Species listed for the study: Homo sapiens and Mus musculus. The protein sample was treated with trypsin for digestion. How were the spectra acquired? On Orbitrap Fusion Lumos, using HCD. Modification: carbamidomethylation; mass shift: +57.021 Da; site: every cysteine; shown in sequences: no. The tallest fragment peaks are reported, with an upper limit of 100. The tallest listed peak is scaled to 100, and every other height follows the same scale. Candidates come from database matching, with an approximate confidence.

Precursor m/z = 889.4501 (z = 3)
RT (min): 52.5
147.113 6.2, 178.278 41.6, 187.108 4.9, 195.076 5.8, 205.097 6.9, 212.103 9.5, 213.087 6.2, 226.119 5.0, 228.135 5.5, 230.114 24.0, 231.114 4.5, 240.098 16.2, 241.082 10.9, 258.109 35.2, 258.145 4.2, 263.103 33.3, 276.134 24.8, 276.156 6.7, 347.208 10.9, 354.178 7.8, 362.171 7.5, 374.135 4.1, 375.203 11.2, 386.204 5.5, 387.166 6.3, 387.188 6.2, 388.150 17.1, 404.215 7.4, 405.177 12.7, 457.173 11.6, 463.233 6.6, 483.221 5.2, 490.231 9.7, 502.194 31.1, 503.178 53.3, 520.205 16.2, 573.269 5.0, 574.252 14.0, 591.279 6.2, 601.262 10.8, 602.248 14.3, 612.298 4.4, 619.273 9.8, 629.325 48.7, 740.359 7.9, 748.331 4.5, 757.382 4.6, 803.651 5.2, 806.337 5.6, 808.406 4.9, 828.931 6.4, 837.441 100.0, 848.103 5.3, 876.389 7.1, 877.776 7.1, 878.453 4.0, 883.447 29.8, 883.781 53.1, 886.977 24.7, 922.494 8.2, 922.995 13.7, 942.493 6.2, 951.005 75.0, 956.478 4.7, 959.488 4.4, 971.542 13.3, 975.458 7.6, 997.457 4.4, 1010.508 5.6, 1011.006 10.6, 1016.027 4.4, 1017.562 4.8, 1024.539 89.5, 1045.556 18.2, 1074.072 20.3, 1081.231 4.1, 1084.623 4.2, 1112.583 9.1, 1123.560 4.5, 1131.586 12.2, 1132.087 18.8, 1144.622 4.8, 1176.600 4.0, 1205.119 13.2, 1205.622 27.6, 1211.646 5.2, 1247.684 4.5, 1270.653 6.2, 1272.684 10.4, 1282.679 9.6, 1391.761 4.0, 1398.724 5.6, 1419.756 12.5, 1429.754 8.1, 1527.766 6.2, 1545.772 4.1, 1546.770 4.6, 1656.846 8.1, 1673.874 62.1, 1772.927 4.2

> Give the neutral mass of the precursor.
First m/z − 1.00728, then × 3: 2665.328 Da.

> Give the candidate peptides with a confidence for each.
QEFDVFGAVPFFAVRAQQPQQEK
Est. probability: 99%
Lower-ranked matches: nothing close

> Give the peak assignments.
147.11 = y1 | 205.10 = FG internal | 226.12 = QP internal | 228.14 = GAV internal | 230.11 = a2 | 240.10 = b2-H2O | 241.08 = b2-NH3 | 258.11 = b2 | 258.15 = y2-H2O | 263.10 = FD internal | 276.13 = FGA internal | 276.16 = y2 | 354.18 = QQP internal | 362.17 = FDV internal | 375.20 = VFGA internal | 386.20 = y3-H2O | 387.17 = b3-H2O | 387.19 = y3-NH3 | 388.15 = b3-NH3 | 404.22 = y3 | 405.18 = b3 | 463.23 = PFFA internal | 483.22 = PQQE internal | 502.19 = b4-H2O | 503.18 = b4-NH3 | 520.21 = b4 | 591.28 = a5 | 601.26 = b5-H2O | 602.25 = b5-NH3 | 612.30 = y5-NH3 | 619.27 = b5 | 629.33 = y5 | 740.36 = y6-NH3 | 748.33 = b6-H2O | 757.38 = y6 | 806.34 = b7-NH3 | 828.93 = y14-NH3^2+ | 837.44 = y14^2+ | 876.39 = b8-H2O | 883.45 = p-H2O^3+ | 883.78 = p-NH3^3+ | 886.98 = y15^2+ | 922.49 = y16^2+ | 923.00 = y16^2+ M+1 | 942.49 = y17-NH3^2+ | 951.01 = y17^2+ | 956.48 = y8 | 975.46 = b9-H2O | 1010.51 = b18-H2O^2+ | 1011.01 = b18-NH3^2+ | 1016.03 = y18-NH3^2+ | 1024.54 = y18^2+ | 1074.07 = y19^2+ | 1112.58 = y9 | 1123.56 = b20-NH3^2+ | 1131.59 = y20^2+ | 1132.09 = y20^2+ M+1 | 1205.12 = y21^2+ | 1205.62 = y21^2+ M+1 | 1211.65 = y10 | 1282.68 = y11 | 1429.75 = y12 | 1656.85 = y14-NH3 | 1673.87 = y14

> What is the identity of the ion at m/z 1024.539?
m/z 1024.539 is identified as y18^2+, representing the last 18 residues (FGAVPFFAVRAQQPQQEK), charge 2+.

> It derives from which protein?
BMP-2-inducible protein kinase (BMP2K, Q9NSY1, Homo sapiens), residues 853 to 875.